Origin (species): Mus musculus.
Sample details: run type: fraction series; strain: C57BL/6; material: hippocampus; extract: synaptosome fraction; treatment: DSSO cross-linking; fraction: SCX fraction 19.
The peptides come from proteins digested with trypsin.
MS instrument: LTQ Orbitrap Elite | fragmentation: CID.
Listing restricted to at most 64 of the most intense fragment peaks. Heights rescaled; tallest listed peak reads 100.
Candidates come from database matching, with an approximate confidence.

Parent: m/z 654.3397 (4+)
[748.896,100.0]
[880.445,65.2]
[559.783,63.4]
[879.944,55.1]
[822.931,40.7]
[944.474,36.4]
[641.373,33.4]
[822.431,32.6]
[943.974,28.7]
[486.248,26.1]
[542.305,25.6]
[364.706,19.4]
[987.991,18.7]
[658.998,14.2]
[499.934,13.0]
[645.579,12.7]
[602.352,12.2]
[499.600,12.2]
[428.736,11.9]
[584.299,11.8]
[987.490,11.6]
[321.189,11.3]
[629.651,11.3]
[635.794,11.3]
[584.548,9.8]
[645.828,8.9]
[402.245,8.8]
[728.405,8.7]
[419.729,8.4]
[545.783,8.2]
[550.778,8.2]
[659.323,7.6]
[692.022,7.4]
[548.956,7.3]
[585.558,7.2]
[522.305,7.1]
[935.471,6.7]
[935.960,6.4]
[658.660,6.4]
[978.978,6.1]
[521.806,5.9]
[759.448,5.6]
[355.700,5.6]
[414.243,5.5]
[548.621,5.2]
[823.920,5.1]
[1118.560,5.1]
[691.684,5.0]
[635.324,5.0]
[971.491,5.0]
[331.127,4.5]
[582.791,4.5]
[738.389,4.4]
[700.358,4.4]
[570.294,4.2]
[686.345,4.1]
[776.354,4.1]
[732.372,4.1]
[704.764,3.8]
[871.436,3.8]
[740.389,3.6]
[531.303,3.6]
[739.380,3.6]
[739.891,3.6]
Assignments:
ion	m/z
y3 +LNR	402.245
y10^2	570.294
y13^2 +PFL	748.896
y13^3	499.600
y14^2 +F	822.431
y14^3	548.621
y15^2 +D	879.944
y16^2 +Q	943.974
y16^3	629.651
y17^2 +S	987.490
y17^3	658.660
y18^3 +V	691.684
b4	414.243
b5 +Q	542.305
b6 +V	641.373
b6^2	321.189
b7 +S	728.405
b7^2	364.706
b8^2 +Q	428.736
b9 +D	971.491
b9^2	486.248
b10 +F	1118.560
b10^2	559.783
b13^2 +PFL	738.389
y13-H2O^2	739.891
y13-NH3^2	740.389
y15-NH3^2	871.436
y17-NH3^2	978.978
b7-H2O^2	355.700
b8-H2O^2	419.729
b10-H2O^2	550.778
int. SQD	331.127
y13^3 M+1	499.934
y14^3 M+1	548.956
y17^3 M+1	658.998
y18^3 M+1	692.022
y14^2 M+1	822.931
y15^2 M+1	880.445
y16^2 M+1	944.474
y17^2 M+1	987.991
Rank 1: RSGLQVSQDFPFLHPSETSVLNR
Match probability: 90%
Molecular formula: C115H180N34O36
Calculated mass: 2613.3299 Da
Error: -0.1 ppm
Protein: Gamma-tubulin complex component 4 (Tubgcp4, Q9D4F8)
Protein's organism: Mus musculus
Order taken from the database: R1-L4, P11-L13, H14-V20, L21-R23